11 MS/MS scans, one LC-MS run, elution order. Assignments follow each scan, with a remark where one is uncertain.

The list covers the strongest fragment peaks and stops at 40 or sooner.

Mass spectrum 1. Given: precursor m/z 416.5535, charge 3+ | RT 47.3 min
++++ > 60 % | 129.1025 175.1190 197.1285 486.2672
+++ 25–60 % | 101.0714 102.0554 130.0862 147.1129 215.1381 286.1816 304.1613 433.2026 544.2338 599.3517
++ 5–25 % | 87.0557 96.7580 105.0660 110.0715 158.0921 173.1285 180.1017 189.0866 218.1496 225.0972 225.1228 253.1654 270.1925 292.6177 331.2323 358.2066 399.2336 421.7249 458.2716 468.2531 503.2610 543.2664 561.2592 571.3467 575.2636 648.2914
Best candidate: LRESLSQEER as its M+1 isotope
Match confidence: 99%
Calculated monoisotopic mass: 1245.6313 Da
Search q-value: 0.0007
Fragment ions: 101.0714 = imm Q | 102.0554 = imm E | 158.0921 = y1-NH3 | 175.1190 = y1 | 253.1654 = b2-NH3 | 270.1925 = b2 | 304.1613 = y2 | 399.2336 = b3 | 433.2026 = y3 | 458.2716 = a4 | 468.2531 = b4-H2O | 486.2672 = b4 | 544.2338 = y4-NH3 | 561.2592 = y4 | 599.3517 = b5 | 648.2914 = y5

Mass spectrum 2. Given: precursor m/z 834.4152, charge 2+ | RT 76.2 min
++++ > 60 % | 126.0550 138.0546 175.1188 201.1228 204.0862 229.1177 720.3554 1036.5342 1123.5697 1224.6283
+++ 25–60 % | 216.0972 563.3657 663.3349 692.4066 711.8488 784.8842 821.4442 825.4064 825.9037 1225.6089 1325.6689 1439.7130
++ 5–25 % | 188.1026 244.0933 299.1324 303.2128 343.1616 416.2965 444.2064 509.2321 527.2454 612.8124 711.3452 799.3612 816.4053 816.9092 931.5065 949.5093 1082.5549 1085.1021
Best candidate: VENTTSSQEEFLKR
Match confidence: 75%
Fragment ions: 175.1188 = y1 | 188.1026 = int NT-CO | 201.1228 = a2 | 216.0972 = int NT | 229.1177 = b2 | 244.0933 = int EN | 303.2128 = y2 | 343.1616 = b3 | 416.2965 = y3 | 444.2064 = b4 | 527.2454 = b5-H2O | 563.3657 = y4 | 612.8124 = y10(2+) | 663.3349 = y11(2+) | 692.4066 = y5 | 711.3452 = y12-H2O(2+) | 711.8488 = y12-NH3(2+) | 720.3554 = y12(2+) | 784.8842 = y13(2+) | 821.4442 = y6 | 825.4064 = p-H2O(2+) | 825.9037 = p-NH3(2+) | 931.5065 = y7-H2O | 949.5093 = y7 | 1036.5342 = y8 | 1123.5697 = y9 | 1224.6283 = y10 | 1325.6689 = y11 | 1439.7130 = y12

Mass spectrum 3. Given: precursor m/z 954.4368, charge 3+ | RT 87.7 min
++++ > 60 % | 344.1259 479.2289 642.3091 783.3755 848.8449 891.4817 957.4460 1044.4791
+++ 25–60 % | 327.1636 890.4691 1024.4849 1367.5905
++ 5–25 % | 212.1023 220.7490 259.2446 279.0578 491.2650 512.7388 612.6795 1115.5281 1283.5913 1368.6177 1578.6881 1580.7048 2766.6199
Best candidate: RPQQSAN[Deamidated]GPSPMDPNPAASPGGNNNSAAR
Match confidence: 85%
Calculated monoisotopic mass: 2860.2907 Da
Fragment ions: 212.1023 = int PN | 327.1636 = int PAAS | 344.1259 = int PMD | 479.2289 = y10(2+) | 512.7388 = b10(2+) | 642.3091 = y14(2+) | 783.3755 = b7 | 957.4460 = y10 | 1024.4849 = b10 | 1044.4791 = y11 | 1115.5281 = y12 | 1283.5913 = y14 | 1367.5905 = b13 | 1578.6881 = b15

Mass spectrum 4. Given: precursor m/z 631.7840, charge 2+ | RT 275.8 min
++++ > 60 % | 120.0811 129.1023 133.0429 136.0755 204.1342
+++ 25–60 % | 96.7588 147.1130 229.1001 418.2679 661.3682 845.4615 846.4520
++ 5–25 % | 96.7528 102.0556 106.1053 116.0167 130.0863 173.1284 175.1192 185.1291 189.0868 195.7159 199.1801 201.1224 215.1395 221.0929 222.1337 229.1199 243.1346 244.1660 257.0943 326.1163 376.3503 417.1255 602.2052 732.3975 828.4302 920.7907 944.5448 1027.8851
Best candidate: C[Pyro-carbamidomethyl]IC[Carbamidomethyl]NAGWTIGK
Match confidence: 75%
Fragment ions: 116.0167 = a1 | 129.1023 = y1-H2O | 130.0863 = y1-NH3 | 133.0429 = imm C(cam) | 147.1130 = y1 | 204.1342 = y2 | 229.1001 = a2 | 257.0943 = b2 | 417.1255 = b3 | 418.2679 = y4 | 602.2052 = b5 | 661.3682 = y6 | 732.3975 = y7 | 828.4302 = y8-H2O | 846.4520 = y8

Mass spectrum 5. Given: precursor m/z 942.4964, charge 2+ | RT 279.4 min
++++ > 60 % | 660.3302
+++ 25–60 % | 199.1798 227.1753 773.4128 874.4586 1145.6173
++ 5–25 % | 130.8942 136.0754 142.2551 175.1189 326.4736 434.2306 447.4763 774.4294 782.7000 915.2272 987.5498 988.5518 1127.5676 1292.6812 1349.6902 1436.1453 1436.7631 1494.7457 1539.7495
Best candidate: ILYGSGFSALTLPETASR as its M+1 isotope
Match confidence: 99%
Calculated monoisotopic mass: 1881.9836 Da
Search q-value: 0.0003
Fragment ions: 136.0754 = imm Y | 175.1189 = y1 | 199.1798 = a2 | 227.1753 = b2 | 434.2306 = y4 | 660.3302 = y6 | 773.4128 = y7 | 874.4586 = y8 | 987.5498 = y9 | 988.5518 = y9 13C | 1145.6173 = y11 | 1292.6812 = y12 | 1349.6902 = y13

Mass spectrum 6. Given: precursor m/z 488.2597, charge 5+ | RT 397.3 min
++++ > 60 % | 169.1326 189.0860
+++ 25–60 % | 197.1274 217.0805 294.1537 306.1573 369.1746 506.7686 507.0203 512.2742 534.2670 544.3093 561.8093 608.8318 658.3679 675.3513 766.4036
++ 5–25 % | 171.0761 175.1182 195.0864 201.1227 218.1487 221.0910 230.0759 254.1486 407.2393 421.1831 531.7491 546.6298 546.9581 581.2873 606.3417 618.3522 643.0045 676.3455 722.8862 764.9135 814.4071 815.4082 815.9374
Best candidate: DTPVPGVDQGMKPHELKEFLAK as its M+1 isotope
Match confidence: 60%
Fragment ions: 189.0860 = a2 | 201.1227 = y2-NH3 | 217.0805 = b2 | 218.1487 = y2 | 606.3417 = y10(2+) | 643.0045 = y17(3+) | 675.3513 = y18(3+)

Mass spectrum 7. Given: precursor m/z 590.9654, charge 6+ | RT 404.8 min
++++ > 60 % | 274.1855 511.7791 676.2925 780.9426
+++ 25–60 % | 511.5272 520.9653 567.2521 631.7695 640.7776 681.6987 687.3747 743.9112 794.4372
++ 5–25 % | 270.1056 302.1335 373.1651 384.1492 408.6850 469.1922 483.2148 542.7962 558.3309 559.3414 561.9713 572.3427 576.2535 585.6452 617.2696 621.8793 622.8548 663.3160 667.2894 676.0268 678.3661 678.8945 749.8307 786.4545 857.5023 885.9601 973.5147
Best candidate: not identified

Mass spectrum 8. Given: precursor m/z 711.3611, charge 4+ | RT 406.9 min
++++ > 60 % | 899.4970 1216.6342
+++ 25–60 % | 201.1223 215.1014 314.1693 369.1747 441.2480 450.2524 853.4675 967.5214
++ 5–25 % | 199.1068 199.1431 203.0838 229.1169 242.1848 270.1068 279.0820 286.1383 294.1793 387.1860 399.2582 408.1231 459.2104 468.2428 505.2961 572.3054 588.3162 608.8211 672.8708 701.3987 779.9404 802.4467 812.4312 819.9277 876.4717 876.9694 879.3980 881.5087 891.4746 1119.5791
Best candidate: VDATVESSLAQQHEVQGYPTLFFFK as its M+1 isotope
Match confidence: 90%
Calculated monoisotopic mass: 2840.4021 Da
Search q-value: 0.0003
Fragment ions: 199.1068 = int PT | 201.1223 = int TV | 215.1014 = b2 | 229.1169 = int VE | 286.1383 = b3 | 294.1793 = y2 | 369.1747 = b4-H2O | 387.1860 = b4 | 441.2480 = y3 | 450.2524 = y7(2+) | 468.2428 = b5-H2O | 588.3162 = y4 | 701.3987 = y5 | 802.4467 = y6 | 899.4970 = y7 | 1119.5791 = y9

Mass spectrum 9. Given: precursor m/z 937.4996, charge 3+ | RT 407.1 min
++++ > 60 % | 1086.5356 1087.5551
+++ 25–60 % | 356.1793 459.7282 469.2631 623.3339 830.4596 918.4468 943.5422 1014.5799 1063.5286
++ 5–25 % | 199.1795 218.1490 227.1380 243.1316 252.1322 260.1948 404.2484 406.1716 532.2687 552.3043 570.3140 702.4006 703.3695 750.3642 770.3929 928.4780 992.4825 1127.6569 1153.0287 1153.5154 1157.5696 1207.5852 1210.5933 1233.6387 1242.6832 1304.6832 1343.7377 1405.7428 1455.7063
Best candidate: IMIHQPSGQAFGQATDIAIQAEEIIK as its M+1 isotope
Match confidence: 90%
Calculated monoisotopic mass: 2808.4480 Da
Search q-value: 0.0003
Fragment ions: 260.1948 = y2 | 532.2687 = b10(2+) | 623.3339 = b5 | 702.4006 = y6 | 830.4596 = y7 | 943.5422 = y8 | 992.4825 = b9 | 1014.5799 = y9 | 1063.5286 = b10 | 1127.6569 = y10 | 1210.5933 = b11 | 1242.6832 = y11 | 1343.7377 = y12

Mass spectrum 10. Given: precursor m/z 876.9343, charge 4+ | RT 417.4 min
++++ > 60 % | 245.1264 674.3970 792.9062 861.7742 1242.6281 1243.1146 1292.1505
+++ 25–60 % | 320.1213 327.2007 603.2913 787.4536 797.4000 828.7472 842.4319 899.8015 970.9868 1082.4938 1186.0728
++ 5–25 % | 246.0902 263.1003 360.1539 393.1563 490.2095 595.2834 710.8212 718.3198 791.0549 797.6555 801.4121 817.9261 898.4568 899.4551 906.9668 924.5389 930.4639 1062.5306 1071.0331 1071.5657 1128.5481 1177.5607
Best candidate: GFDPFMNIVLDDTVEQVSSKENN[Deamidated]HLGMVVIR
Match confidence: 55%
Other candidates: GFDPFMNIVLDDTVEQVSSKEN[Deamidated]NHLGMVVIR (30%)
Fragment ions for the leading candidate: 245.1264 = int PF | 246.0902 = int MN | 263.1003 = int FD | 320.1213 = b3 | 327.2007 = int NIV | 360.1539 = int FDP | 393.1563 = int FMN | 490.2095 = int PFMN | 603.2913 = int PFMNI | 674.3970 = y6 | 791.0549 = y21(3+) | 792.9062 = y14(2+) | 828.7472 = y22(3+) | 842.4319 = y15(2+) | 861.7742 = y23(3+) | 899.4551 = y24(3+) | 924.5389 = y8 | 970.9868 = y17(2+) | 1062.5306 = y28(3+) | 1128.5481 = y20(2+) | 1177.5607 = y21-NH3(2+) | 1186.0728 = y21(2+) | 1242.6281 = y22(2+) | 1292.1505 = y23(2+)

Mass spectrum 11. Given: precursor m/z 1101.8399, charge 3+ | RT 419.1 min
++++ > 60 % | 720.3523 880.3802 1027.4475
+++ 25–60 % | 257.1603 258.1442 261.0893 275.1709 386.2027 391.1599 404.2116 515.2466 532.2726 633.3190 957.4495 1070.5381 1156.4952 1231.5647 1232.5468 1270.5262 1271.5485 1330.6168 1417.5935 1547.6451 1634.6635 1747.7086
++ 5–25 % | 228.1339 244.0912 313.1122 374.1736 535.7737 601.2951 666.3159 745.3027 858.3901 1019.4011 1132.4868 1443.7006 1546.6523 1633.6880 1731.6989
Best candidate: VIVNN[Deamidated]ESAEIMEILNSEFNEFC[Carbamidomethyl]STQEQK
Match confidence: 50%
Other candidates: VIVN[Deamidated]NESAEIMEILNSEFNEFC[Carbamidomethyl]STQEQK (45%)
Fragment ions for the leading candidate: 228.1339 = int LN | 244.0912 = int NE | 257.1603 = y2-H2O | 258.1442 = y2-NH3 | 261.0893 = int ME | 275.1709 = y2 | 374.1736 = int EIM | 386.2027 = y3-H2O | 391.1599 = int EFN | 404.2116 = y3 | 515.2466 = y4-NH3 | 532.2726 = y4 | 633.3190 = y5 | 720.3523 = y6 | 880.3802 = y7 | 957.4495 = b9 | 1027.4475 = y8 | 1070.5381 = b10 | 1156.4952 = y9 | 1270.5262 = y10 | 1330.6168 = b12 | 1417.5935 = y11 | 1443.7006 = b13 | 1546.6523 = y12 | 1633.6880 = y13 | 1747.7086 = y14

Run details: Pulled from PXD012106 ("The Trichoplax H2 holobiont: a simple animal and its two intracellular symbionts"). The sample was obtained from Trichoplax sp. H2. Recorded for this sample: material: whole animals. Digestion enzyme: trypsin. The instrument in this experiment was Q Exactive; ions were fragmented by HCD.